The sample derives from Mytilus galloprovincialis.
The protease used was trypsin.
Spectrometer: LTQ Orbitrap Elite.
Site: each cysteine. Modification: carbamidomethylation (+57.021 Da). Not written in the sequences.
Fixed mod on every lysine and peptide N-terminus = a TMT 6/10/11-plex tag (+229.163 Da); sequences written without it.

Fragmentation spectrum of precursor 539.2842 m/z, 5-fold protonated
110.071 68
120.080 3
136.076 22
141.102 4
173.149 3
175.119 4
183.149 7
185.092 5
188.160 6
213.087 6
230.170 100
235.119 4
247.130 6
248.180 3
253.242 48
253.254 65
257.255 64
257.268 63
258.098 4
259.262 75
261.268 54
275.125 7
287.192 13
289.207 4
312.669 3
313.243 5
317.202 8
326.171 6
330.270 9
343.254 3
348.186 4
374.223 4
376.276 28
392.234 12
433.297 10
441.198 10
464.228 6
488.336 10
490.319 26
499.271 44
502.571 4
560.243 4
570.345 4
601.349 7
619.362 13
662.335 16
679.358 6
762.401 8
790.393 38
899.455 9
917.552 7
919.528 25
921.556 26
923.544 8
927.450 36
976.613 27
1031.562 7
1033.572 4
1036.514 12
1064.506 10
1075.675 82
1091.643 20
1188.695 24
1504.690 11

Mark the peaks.
376.28 y1 +K; 433.30 y2 +G; 490.32 y3 +G; 619.36 y4 +E; 976.61 y5 +K; 1091.64 y6 +D; 1188.70 y7 +P; 287.19 b1 +G; 499.27 b3 +PD; 662.34 b4 +Y; 790.39 b5 +Q; 927.45 b6 +H; 464.23 b6 2+; 1064.51 b7 +H; 1504.69 b11; 601.35 y4-H2O; 762.40 a5; 899.46 a6; 1036.51 a7; 326.17 PLD internal; 441.20 PLDD internal; 570.35 PDK internal; 110.07 imm(H); 136.08 imm(Y); 230.17 intact tag

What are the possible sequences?
GPDYQHHPLDDPDKEGGK (prob. 0.99)